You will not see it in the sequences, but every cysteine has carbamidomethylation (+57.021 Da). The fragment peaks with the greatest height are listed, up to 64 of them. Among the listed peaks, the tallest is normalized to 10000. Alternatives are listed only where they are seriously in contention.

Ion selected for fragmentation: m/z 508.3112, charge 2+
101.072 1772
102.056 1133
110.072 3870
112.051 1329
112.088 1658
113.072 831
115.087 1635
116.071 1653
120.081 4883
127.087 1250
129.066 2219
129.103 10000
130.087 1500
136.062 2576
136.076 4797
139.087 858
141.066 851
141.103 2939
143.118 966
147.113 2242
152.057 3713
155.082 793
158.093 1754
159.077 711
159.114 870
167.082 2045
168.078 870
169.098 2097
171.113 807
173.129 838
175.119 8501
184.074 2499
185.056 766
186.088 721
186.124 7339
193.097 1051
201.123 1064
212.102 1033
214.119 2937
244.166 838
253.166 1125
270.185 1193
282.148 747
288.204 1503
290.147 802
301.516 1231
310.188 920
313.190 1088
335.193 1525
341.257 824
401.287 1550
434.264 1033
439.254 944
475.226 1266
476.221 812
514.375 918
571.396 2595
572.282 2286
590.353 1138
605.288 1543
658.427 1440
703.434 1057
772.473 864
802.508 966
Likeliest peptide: NVVLGVVSTK - confident
Mods: none; Formula: C45H82N12O14; Calculated monoisotopic mass: 1014.6073 Da; Error: +0.5 ppm; Share of listed intensity explained: 26%; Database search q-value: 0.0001
Peak annotations:
y1: 147.113
y3: 335.193
y4: 434.264
y6: 590.353
y7: 703.434
y8: 802.508
b2: 214.119
b3: 313.190
y1-H2O: 129.103
y1-NH3: 130.087
a2: 186.124

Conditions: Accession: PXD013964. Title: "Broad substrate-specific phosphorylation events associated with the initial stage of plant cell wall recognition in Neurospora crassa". The sample was taken from Neurospora crassa. Recorded for this sample: strain: FGSC 2489; genotype: wild type; medium: Vogel's salts, pre-grown on 2% sucrose; treatment: D-xylose; dose: 2 mM; time: 2 minute; extract: IMAC phosphopeptide enrichment. Enzymatic digestion was performed using trypsin. Instrument for these spectra: Q Exactive.